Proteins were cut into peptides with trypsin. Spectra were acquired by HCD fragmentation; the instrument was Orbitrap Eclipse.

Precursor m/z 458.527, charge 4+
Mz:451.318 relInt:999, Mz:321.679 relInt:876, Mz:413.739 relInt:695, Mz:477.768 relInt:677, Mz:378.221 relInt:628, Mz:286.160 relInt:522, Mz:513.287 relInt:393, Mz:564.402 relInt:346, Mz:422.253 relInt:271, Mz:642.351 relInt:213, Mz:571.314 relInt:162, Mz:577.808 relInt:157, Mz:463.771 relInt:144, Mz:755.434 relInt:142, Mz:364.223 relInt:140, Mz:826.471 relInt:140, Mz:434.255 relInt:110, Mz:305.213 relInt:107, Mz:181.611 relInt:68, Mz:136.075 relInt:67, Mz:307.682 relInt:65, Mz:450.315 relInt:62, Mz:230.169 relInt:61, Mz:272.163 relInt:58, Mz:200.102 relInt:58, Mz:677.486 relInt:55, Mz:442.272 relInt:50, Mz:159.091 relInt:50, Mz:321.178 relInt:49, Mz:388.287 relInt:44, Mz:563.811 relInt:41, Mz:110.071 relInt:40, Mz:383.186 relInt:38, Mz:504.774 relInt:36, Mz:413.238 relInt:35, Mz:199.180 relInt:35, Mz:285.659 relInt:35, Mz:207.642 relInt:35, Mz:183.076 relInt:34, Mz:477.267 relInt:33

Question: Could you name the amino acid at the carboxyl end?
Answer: Lysine, i.e. K.

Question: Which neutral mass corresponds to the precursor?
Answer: By the relation M = (m/z − 1.00728) × 4, M is 1830.079 Da.

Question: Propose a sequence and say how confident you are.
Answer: (tmtpro)-EHALAQAELLK(tmtpro) [very strong]

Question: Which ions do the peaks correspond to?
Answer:
y1	451.318
y2	564.402
y3	677.486
b1	434.255
b2	571.314
b2++	286.160
b3	642.351
b3++	321.679
b4	755.434
b4++	378.221
b5	826.471
b5++	413.739
b6++	477.768
b7++	513.287
b8++	577.808
b7-NH3++	504.774
internal-AQ	200.102
imm(H)	110.071
cleaved tag	305.213

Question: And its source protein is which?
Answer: Secretory carrier-associated membrane protein 1 (SCAMP1, O15126), residues 79 to 89.